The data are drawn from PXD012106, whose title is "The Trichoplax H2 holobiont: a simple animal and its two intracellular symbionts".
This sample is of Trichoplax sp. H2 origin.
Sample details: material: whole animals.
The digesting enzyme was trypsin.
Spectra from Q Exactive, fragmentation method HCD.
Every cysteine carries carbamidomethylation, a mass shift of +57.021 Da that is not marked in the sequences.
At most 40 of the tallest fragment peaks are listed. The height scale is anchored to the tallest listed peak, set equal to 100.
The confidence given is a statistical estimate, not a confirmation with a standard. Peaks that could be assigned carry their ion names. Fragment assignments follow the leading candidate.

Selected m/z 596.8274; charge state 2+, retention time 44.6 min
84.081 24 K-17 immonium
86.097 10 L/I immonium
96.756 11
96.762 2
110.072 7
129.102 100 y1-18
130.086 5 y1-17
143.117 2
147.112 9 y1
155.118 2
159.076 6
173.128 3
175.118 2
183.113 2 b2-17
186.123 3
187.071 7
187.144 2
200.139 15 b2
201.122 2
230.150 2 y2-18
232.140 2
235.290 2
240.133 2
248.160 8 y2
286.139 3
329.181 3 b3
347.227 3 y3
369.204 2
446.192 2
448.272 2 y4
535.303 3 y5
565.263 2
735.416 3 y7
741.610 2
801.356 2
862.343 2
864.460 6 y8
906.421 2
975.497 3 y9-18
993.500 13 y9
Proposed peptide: AKEESISTVTK (confidence 99%)
Formula: C50H89N13O20; Precursor error: +4.7 ppm; Intensity explained: 75%; Bond coverage: 8 of 10; Source protein: Uncharacterized protein (TRIADDRAFT_56191, B3RXF6); Protein positions: 1180-1190; Precursor neutral mass: 1191.640 Da; Residues whose order the peaks leave open: A1-K2, S5-I6